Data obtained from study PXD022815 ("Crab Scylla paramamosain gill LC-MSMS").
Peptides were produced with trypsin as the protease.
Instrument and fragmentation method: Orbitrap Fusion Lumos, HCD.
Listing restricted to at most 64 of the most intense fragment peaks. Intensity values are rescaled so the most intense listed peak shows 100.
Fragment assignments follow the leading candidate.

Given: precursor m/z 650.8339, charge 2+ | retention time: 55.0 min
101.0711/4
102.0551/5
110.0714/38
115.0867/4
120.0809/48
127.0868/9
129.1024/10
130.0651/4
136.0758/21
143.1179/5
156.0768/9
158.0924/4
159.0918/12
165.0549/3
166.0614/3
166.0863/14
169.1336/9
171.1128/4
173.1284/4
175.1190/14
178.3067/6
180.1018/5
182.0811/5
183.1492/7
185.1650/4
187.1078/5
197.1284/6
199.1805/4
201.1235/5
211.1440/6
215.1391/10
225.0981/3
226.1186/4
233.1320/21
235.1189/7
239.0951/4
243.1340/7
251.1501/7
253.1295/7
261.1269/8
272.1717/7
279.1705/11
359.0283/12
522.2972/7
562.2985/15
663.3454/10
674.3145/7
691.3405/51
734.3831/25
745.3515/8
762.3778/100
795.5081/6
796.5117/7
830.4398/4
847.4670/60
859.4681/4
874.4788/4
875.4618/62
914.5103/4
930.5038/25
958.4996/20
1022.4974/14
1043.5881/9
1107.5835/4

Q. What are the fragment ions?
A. y1+ +F (166.09), y2+ +L (279.17), b4+ (562.30), b5+ +E (691.34), b6+ +A (762.38), b7+ +I (875.46), b8+ +M(+15.99) (1022.50), b5-NH3+ (674.31), b6-NH3+ (745.35), b8-CH4SO+ (958.50), a5+ (663.35), a6+ (734.38), a7+ (847.47), internal-LE-CO (215.14), internal-IM(+15.99)-CO (233.13), internal-LE (243.13), internal-IM(+15.99) (261.13), immonium E (102.06), immonium F (120.08), immonium Y (136.08)

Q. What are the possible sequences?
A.
1. RYLEEAIM(+15.99)LF [secure]

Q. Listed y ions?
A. y1 and y2.

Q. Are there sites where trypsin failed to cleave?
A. 1 missed: after R1.

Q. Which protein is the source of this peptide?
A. Cryptocyanin (O3P69_003807, A0AAW0UFM7), residues 118 to 127.